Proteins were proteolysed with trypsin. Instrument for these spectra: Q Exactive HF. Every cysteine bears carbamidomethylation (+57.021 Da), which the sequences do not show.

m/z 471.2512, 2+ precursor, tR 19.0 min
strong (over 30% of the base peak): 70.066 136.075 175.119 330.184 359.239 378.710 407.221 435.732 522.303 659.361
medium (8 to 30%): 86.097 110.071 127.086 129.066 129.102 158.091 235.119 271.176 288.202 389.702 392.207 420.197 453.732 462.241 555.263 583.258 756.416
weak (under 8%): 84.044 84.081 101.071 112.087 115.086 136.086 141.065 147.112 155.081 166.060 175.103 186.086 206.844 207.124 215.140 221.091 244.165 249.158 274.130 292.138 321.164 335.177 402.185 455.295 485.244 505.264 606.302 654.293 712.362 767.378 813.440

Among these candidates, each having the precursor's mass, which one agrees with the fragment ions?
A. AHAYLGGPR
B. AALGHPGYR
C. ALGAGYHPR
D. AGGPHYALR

Option D, AGGPHYALR. Matched fragment ions of the b and y series: 3 for A, 3 for B, 3 for C and 17 for D.

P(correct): 99%
Fragment matches: Imm-P at 70.07 | Imm-L/I at 86.10 | a2 at 101.07 | Imm-H at 110.07 | Imm-R-NH3 at 112.09 | GP-CO internal at 127.09 | b2 at 129.07 | Imm-Y at 136.08 | GP internal at 155.08 | a3 at 158.09 | y1 at 175.12 | b3 at 186.09 | PH-CO internal at 207.12 | PH internal at 235.12 | y2-NH3 at 271.18 | y2 at 288.20 | GPH internal at 292.14 | y5^2+ at 330.18 | y3 at 359.24 | y6^2+ at 378.71 | b5-H2O at 402.19 | y7^2+ at 407.22 | b5 at 420.20 | y8^2+ at 435.73 | precursor-H2O^2+ at 462.24 | y4 at 522.30 | a6 at 555.26 | b6 at 583.26 | b7 at 654.29 | y5 at 659.36 | y6 at 756.42 | b8 at 767.38 | y7 at 813.44